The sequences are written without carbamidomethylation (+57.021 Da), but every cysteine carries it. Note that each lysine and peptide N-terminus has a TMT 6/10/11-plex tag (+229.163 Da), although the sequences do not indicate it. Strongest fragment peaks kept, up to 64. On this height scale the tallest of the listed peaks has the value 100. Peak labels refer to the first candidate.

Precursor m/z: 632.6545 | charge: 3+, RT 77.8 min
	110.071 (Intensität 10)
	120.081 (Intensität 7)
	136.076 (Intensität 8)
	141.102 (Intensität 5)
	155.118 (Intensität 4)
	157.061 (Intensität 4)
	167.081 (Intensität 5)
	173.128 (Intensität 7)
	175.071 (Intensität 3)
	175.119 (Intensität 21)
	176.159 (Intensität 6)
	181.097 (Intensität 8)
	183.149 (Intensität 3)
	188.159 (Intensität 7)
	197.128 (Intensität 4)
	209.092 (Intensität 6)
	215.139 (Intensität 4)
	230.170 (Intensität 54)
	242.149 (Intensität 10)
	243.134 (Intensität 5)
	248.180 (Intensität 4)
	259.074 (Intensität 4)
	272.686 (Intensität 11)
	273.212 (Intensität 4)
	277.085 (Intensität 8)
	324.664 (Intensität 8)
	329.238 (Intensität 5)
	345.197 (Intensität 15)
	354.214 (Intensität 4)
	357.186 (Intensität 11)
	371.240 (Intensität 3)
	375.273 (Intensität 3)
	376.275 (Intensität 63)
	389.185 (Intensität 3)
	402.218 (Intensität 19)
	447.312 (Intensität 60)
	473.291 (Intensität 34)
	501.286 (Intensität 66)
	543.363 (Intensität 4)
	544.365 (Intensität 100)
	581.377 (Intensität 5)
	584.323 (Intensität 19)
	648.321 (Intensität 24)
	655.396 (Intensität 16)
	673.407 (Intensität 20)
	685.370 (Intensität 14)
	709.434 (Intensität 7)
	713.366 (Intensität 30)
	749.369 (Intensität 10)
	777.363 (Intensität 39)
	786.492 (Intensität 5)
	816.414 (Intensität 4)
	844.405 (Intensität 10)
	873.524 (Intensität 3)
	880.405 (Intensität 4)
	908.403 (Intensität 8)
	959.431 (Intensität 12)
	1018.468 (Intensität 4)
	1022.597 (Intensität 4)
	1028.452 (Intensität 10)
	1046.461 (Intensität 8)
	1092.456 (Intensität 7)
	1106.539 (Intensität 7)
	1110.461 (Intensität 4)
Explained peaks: internal IE-CO 215.139 | tag ion 230.170 | internal IE 243.134 | internal M[Oxidation]E-H2O 259.074 | y3^2 272.686 | internal M[Oxidation]E 277.085 | b1 345.197 | y1 376.275 | b2 402.218 | y2 447.312 | a3 473.291 | b3 501.286 | y3 544.365 | b4-CH4SO 584.323 | b4 648.321 | y4-H2O 655.396 | y4 673.407 | b5-CH4SO 713.366 | a5 749.369 | b5 777.363 | y5 786.492 | b6-CH4SO 844.405 | y6 873.524 | a6 880.405 | b6 908.403 | b7-CH4SO 959.431 | b8-CH4SO 1046.461 | b8-H2O 1092.456 | b8 1110.461
Peptide: DGVM[Oxidation]EMN[Deamidated]SIEPAK
Match confidence: 0.99
Monoisotopic mass: 1894.9422 Da; Explained intensity: 75%; Source protein: Solute carrier family 2, facilitated glucose transporter member 3 (SLC2A3, P11169); Protein's organism: Homo sapiens; Measured neutral mass: 1894.942 Da; Stretches of unproven order: none

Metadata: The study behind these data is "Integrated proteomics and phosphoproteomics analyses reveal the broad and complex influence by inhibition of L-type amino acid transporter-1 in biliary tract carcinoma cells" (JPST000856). The sample under study is from Homo sapiens. Sample details: strain: KKU-100; material: biliary tract cancer cells; extract: whole proteome. Cleaved with trypsin. Recorded on Q Exactive.